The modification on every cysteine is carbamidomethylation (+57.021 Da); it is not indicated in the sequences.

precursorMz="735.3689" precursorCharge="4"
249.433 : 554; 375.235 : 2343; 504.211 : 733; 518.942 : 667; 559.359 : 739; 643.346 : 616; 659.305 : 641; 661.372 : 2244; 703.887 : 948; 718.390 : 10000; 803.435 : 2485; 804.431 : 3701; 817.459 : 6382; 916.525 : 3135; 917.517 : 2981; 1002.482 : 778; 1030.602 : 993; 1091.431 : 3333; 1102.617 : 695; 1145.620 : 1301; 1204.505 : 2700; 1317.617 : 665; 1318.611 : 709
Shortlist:
1) LQDQFNDDDLILAEYGATVVGMEILR: good
Mods: none; Chemical formula: C129H204N32O44S; Share of listed intensity explained: 62%; Backbone bonds with an ion: 8 of 25; Protein match: Global transcriptional regulator CodY (codY, P39779); Taxon: Bacillus subtilis; Residues whose order the peaks leave open: L1-D9, L12-Y15, G16-T18, M22-R26
Ion assignments:
m/z 718.390: y6
m/z 817.459: y7
m/z 1091.431: b9
m/z 916.525: y8
m/z 1204.505: b10
m/z 661.372: y5
m/z 1145.620: y11
m/z 1318.611: b11 M+1
m/z 1317.617: b11

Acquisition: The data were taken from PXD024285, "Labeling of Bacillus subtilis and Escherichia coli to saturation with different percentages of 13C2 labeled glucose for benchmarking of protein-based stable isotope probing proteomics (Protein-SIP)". Species listed for the study: Escherichia coli and Bacillus subtilis subsp. subtilis 6051-HGW. The sample: strain: ATCC 6051; material: cells; medium: Bacillus minimal medium with glucose; treatment: glucose-2-13C labeling; dose: 0% 13C2 glucose (natural abundance). Digestion of the proteins employed trypsin. The instrument in this experiment was Q Exactive Plus; ions were fragmented by HCD.